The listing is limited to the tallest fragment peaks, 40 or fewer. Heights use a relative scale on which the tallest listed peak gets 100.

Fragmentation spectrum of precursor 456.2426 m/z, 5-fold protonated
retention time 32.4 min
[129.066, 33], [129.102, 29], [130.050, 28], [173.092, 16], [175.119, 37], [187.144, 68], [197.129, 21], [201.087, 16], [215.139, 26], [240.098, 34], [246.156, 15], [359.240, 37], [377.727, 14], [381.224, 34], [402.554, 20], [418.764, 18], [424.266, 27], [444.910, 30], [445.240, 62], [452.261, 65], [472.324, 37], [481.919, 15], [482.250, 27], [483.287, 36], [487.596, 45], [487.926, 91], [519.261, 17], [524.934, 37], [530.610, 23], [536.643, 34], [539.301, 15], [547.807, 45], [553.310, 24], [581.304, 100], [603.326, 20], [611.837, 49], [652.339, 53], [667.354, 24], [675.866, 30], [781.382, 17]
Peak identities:
175.119,y1
246.156,y2
359.240,y3
472.324,y4
418.764,y7^2
483.287,y8^2
547.807,y9^2
611.837,y10^2
675.866,y11^2
603.326,y10-NH3^2
667.354,y11-NH3^2
381.224,b3-H2O
452.261,b4-H2O
581.304,b5-H2O
652.339,b6-H2O
781.382,b7-H2O
215.139,a2
173.092,int(AE-CO)
201.087,int(AE)
Peptide call: EIRAEAEQQQQ(+0.98)ERAHLLAR 95%
Mods: deamidation on Q11
Calculated mass: 2276.1622 Da
Mass error: +6.3 ppm
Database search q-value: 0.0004
Protein: Phakinin (BFSP2, Q13515)

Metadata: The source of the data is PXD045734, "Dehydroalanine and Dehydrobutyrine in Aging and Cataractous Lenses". The sample under study is from Homo sapiens. Sample details: material: lens fiber cells; extract: urea-insoluble fraction; lens region: outer nucleus. Proteolysis was carried out with trypsin. Precursors were fragmented using HCD; instrument: Q Exactive.